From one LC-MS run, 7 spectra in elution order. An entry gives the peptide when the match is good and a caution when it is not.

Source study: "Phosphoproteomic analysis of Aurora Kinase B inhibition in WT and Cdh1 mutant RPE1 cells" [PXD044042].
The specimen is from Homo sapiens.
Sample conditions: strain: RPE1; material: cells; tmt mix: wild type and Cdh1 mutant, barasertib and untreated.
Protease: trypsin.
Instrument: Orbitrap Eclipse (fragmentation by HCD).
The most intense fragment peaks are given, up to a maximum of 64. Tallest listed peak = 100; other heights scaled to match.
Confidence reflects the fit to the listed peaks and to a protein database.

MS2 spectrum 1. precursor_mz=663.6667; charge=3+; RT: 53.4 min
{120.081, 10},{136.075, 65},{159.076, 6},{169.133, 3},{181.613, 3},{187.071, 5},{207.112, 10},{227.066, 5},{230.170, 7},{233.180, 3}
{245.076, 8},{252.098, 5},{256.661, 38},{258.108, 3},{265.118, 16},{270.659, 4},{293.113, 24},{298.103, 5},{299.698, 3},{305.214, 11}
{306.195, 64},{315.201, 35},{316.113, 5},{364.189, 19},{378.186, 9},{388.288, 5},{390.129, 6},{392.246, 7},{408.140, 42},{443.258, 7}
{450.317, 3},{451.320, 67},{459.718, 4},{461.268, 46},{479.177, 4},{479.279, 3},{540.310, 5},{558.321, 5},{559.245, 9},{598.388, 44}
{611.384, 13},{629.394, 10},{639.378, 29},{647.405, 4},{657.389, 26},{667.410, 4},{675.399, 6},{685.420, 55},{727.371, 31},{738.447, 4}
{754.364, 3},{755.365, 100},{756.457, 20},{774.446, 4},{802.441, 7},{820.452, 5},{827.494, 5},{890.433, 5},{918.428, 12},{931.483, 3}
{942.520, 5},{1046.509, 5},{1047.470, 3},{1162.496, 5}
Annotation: 451.320 = y1 +K[TMTpro]; 598.388 = y2 +F; 299.698 = y2(2+); 685.420 = y3 +S; 756.457 = y4 +A; 827.494 = y5 +A; 942.520 = y6 +D; 392.246 = b1 +[TMTpro]-S; 559.245 = b2 +S[Phospho]; 755.365 = b4 +PV; 918.428 = b5 +Y; 1047.470 = b6 +E; 1162.496 = b7 +D; 667.410 = y3-H2O; 738.447 = y4-H2O; 461.268 = b2-H3PO4; 558.321 = b3-H3PO4; 657.389 = b4-H3PO4; 820.452 = b5-H3PO4; 727.371 = a4; 890.433 = a5; 159.076 = int AS; 187.071 = int DA; 227.066 = int ED-H2O; 245.076 = int ED; 258.108 = int DAA; 265.118 = int YE-CO; 293.113 = int YE; 298.103 = int EDA-H2O; 316.113 = int EDA; 390.129 = int YED-H2O; 408.140 = int YED; 479.177 = int YEDA; 120.081 = immonium F; 136.075 = immonium Y; 305.214 = cleaved tag
Match: [TMTpro]-SS[Phospho]PVYEDAASFK[TMTpro] (confidence 99%)
Precursor mass error: -0.3 ppm; Share of listed intensity explained: 69%; Backbone bonds with an ion: 10 of 11; Observed mass: 1987.978 Da

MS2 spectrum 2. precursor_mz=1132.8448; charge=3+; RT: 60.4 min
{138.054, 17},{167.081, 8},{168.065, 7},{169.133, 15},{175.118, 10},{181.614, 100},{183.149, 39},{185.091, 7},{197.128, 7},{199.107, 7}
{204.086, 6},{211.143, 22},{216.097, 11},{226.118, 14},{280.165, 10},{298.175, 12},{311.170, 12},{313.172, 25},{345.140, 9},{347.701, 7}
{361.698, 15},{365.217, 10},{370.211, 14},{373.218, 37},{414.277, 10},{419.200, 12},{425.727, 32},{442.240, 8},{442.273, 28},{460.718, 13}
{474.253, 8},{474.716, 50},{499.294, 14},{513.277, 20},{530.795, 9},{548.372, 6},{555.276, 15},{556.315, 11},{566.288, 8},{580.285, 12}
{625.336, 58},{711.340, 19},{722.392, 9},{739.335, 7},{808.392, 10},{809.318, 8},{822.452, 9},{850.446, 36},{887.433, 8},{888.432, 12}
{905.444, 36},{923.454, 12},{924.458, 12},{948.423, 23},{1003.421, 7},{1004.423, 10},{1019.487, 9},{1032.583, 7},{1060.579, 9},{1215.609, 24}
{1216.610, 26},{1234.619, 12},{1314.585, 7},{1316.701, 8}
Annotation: 175.118 = y1 +R; 373.218 = y3 +PT; 442.273 = b1 +[TMTpro]-H; 499.294 = b2 +G; 556.315 = b3 +G; 948.423 = b6 +S[Phospho]PQ; 474.716 = b6(2+); 442.240 = y4-H3PO4; 513.277 = y5-H3PO4; 809.318 = y7-H2O; 923.454 = y9-H3PO4; 1003.421 = y9-H2O; 625.336 = b4-H3PO4; 313.172 = b4-H3PO4(2+); 722.392 = b5-H3PO4; 361.698 = b5-H3PO4(2+); 850.446 = b6-H3PO4; 425.727 = b6-H3PO4(2+); 474.253 = b7-H3PO4(2+); 1060.579 = b8-H3PO4; 530.795 = b8-H3PO4(2+); 414.277 = a1; 167.081 = int PS-H2O; 169.133 = int PV-CO; 183.149 = int PL-CO; 185.091 = int PS; 197.128 = int PV; 199.107 = int PT; 211.143 = int PL; 216.097 = int SQ; 226.118 = int PQ; 280.165 = int PLS-H2O; 298.175 = int PLS; 311.170 = int PVN; 345.140 = int SQE; 555.276 = int PLSQE; 924.458 = y9-H3PO4 13C
Match: [TMTpro]-HGGS[Phospho]PQPLATT[Phospho]PLSQEPVNPPSEAS[Phospho]PTR (confidence 50%); alternatively [TMTpro]-HGGS[Phospho]PQPLATTPLS[Phospho]QEPVNPPSEAS[Phospho]PTR (confidence 15%); alternatively [TMTpro]-HGGS[Phospho]PQPLAT[Phospho]TPLSQEPVNPPSEAS[Phospho]PTR (confidence 15%); alternatively [TMTpro]-HGGS[Phospho]PQPLATTPLSQEPVNPPS[Phospho]EAS[Phospho]PTR (confidence 10%)
The doubt is over which residue is modified.
Observed mass: 3395.513 Da

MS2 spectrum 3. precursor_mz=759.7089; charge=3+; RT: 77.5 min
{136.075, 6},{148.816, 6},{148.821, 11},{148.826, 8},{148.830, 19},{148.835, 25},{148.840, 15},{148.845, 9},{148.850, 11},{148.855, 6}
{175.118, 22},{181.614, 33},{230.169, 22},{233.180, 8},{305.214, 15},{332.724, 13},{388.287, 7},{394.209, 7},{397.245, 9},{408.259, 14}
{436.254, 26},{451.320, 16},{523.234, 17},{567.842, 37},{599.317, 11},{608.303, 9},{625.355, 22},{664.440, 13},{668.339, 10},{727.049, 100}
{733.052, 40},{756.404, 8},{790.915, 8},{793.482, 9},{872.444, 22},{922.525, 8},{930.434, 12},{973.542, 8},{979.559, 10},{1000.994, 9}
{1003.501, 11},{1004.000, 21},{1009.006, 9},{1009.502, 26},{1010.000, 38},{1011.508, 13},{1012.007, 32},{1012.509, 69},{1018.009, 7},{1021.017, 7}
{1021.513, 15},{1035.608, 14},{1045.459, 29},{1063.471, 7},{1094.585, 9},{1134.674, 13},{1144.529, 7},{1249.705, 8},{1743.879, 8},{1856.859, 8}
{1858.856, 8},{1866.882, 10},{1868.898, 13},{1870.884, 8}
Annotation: 175.118 = y1 +R; 664.440 = y3 +GK[TMTpro]; 332.724 = y3(2+); 793.482 = y4 +E; 397.245 = y4(2+); 922.525 = y5 +E; 1035.608 = y6 +L; 1134.674 = y7 +V; 567.842 = y7(2+); 1249.705 = y8 +D; 625.355 = y8(2+); 756.404 = y10(2+) +FD; 436.254 = b1 +[TMTpro]-M; 599.317 = b2 +Y; 790.915 = y11-H3PO4(2+); 1743.879 = y12-H3PO4; 872.444 = y12-H3PO4(2+); 668.339 = b3-H3PO4; 930.434 = b5-H3PO4; 1045.459 = b6-H3PO4; 1144.529 = b7-H3PO4; 408.259 = a1; 727.049 = precursor-H3PO4(3+); 136.075 = immonium Y; 305.214 = cleaved tag
Match: [TMTpro]-MYS[Phospho]FDDVLEEGK[TMTpro]R (confidence 99%)
Precursor mass error: +0.1 ppm; Share of listed intensity explained: 42%; Backbone bonds with an ion: 10 of 12; Observed mass: 2276.105 Da

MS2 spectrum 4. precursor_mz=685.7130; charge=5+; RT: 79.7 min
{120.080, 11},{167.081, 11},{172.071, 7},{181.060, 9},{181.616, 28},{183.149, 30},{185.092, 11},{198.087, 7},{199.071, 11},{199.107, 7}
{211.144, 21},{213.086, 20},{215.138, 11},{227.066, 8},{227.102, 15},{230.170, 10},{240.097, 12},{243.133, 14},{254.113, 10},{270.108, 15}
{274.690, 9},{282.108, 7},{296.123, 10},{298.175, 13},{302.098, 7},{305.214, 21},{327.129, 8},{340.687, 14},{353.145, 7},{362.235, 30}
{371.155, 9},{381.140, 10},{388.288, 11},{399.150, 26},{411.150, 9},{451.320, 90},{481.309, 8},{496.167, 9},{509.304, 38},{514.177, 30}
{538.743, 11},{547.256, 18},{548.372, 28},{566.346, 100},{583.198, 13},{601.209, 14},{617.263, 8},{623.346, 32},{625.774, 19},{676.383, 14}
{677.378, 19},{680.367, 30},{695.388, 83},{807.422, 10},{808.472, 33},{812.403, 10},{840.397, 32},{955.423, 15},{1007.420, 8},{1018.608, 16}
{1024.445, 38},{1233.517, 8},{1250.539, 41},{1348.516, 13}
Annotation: 451.320 = y1 +K[TMTpro]; 566.346 = y2 +D; 695.388 = y3 +E; 808.472 = y4 +L; 1018.608 = y6 +PL; 362.235 = b1 +[TMTpro]-G; 509.304 = b2 +F; 623.346 = b3 +N; 680.367 = b4 +G; 840.397 = b5 +C[Carbamidomethyl]; 955.423 = b6 +D; 1348.516 = b9 +S[Phospho]PE; 677.378 = y3-H2O; 1024.445 = b7-H3PO4; 1250.539 = b9-H3PO4; 481.309 = a2; 812.403 = a5; 167.081 = int SP-H2O; 172.071 = int NG; 183.149 = int PL-CO; 185.092 = int SP; 199.107 = int PE-CO; 211.144 = int PL; 213.086 = int PD; 215.138 = int LE-CO; 227.102 = int PE; 243.133 = int LE; 270.108 = int PDG; 298.175 = int SPL; 302.098 = int DGE; 399.150 = int EPDG; 514.177 = int PDGED; 601.209 = int PDGEDS; 120.080 = immonium F; 305.214 = cleaved tag
Match: [TMTpro]-GFNGC[Carbamidomethyl]DS[Phospho]PEPDGEDSLEQSPLLEDK[TMTpro] with an M+1 precursor (confidence 99%)
Share of listed intensity explained: 73%; Backbone bonds with an ion: 12 of 24; Observed mass: 3423.529 Da (M+1 peak)

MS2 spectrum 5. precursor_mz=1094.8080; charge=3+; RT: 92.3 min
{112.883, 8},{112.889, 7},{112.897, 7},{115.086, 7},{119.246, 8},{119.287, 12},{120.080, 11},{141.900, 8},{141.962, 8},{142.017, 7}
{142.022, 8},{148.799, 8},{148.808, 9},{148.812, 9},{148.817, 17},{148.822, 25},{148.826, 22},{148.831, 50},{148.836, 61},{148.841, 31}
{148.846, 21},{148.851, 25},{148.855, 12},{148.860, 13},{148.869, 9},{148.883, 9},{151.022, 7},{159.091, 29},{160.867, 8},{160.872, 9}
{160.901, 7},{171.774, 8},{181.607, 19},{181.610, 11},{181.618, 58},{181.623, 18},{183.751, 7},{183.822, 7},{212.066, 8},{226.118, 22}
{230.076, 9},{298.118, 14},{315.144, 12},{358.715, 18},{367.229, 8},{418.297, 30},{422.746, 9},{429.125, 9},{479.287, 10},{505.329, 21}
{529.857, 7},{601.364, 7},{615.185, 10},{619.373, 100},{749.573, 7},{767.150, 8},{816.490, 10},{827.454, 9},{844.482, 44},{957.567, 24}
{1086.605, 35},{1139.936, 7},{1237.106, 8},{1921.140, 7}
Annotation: 418.297 = b1 +[TMTpro]-L; 505.329 = b2 +S; 619.373 = b3 +N; 844.482 = b5 +PQ; 957.567 = b6 +I; 1086.605 = b7 +E; 601.364 = b3-H2O; 827.454 = b5-NH3; 816.490 = a5; 120.080 = immonium F; 159.091 = immonium W
Match: [TMTpro]-LSNPQIEWQNSTIDS[Phospho]EDGEQFDNMT (confidence 30%); alternatively [TMTpro]-LSNPQIEWQNS[Phospho]TIDSEDGEQFDNMT (confidence 30%); alternatively [TMTpro]-LSNPQIEWQNST[Phospho]IDSEDGEQFDNMT (confidence 20%); alternatively [TMTpro]-LSNPQIEWQNSTIDSEDGEQFDNMT[Phospho] (confidence 5%)
The doubt is over which residue is modified.
Observed mass: 3281.402 Da

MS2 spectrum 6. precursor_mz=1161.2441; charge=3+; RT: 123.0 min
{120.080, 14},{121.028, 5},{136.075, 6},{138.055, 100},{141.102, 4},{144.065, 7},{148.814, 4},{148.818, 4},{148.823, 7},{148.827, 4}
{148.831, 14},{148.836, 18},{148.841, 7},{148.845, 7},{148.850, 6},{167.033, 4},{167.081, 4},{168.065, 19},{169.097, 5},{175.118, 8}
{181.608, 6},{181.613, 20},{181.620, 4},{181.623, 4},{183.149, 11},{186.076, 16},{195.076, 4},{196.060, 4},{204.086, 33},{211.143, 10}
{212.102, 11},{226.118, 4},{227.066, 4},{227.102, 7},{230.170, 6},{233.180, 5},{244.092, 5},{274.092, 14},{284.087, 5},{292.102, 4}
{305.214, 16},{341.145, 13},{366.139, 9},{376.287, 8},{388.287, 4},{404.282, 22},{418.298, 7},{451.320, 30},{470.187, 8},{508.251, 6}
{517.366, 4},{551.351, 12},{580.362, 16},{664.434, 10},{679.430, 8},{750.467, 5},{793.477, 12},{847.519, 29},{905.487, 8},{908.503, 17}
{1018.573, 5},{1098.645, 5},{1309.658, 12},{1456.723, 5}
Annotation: 451.320 = y1 +K[TMTpro]; 580.362 = y2 +E; 679.430 = y3 +V; 750.467 = y4 +A; 847.519 = y5 +P; 404.282 = b1 +[TMTpro]-V; 551.351 = b2 +F; 664.434 = b3 +L; 793.477 = b4 +E; 908.503 = b5 +D; 1309.658 = b9; 1456.723 = b10 +F; 376.287 = a1; 341.145 = int PNE; 470.187 = int PNEE; 120.080 = immonium F; 305.214 = cleaved tag
Match: [TMTpro]-VFLEDTGQDFPLMPNEES[Phospho]SLPAVEK[TMTpro] with an M+1 precursor (confidence 55%); alternatively [TMTpro]-VFLEDTGQDFPLMPNEESS[Phospho]LPAVEK[TMTpro] with an M+1 precursor (confidence 45%)
The doubt is over which residue is modified.
Observed mass: 3480.710 Da (M+1 peak)

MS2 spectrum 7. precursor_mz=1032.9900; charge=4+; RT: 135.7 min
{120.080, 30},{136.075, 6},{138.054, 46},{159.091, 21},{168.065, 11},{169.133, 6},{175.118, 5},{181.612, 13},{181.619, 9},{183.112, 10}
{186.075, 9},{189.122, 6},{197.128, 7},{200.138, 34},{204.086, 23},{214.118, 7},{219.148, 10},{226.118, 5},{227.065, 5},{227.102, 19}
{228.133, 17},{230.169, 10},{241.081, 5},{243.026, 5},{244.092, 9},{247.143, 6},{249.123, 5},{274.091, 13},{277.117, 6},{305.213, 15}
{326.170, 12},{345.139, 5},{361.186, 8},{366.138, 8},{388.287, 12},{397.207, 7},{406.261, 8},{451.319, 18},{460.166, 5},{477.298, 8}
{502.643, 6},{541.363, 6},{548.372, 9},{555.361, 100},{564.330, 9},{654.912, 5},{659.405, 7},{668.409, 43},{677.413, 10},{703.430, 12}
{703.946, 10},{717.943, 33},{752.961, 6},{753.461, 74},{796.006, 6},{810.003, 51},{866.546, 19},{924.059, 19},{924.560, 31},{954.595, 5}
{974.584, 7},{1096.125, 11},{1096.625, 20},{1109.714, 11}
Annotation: 189.122 = y2 +LG; 406.261 = b1 +[TMTpro]-T; 477.298 = b2 +A; 564.330 = b3 +S; 677.413 = b4 +I; 1109.714 = b5 +K[TMTpro]; 555.361 = b5(2+); 668.409 = b7(2+) +PE; 717.943 = b8(2+) +V; 753.461 = b9(2+) +A; 810.003 = b10(2+) +L; 866.546 = b11(2+) +L; 924.059 = b12(2+) +D; 974.584 = b13(2+) +T; 1096.125 = b15(2+) +QD; 659.405 = b4-H2O; 200.138 = int NL-CO; 214.118 = int VN; 219.148 = int FV-CO; 227.102 = int PE; 228.133 = int NL; 244.092 = int QD; 247.143 = int FV; 249.123 = int EF-CO; 277.117 = int EF; 326.170 = int PEV; 345.139 = int DTQ; 361.186 = int FVN; 397.207 = int PEVA; 460.166 = int DTQD; 120.080 = immonium F; 159.091 = immonium W; 305.213 = cleaved tag; 924.560 = b12(2+) 13C; 1096.625 = b15(2+) 13C
Match: [TMTpro]-TASIK[TMTpro]PEVALLDTQDMENMS[Phospho]DDDGWEFVNLG (confidence 85%)
Precursor mass error: +1.6 ppm; Share of listed intensity explained: 70%; Backbone bonds with an ion: 14 of 30; Observed mass: 4127.931 Da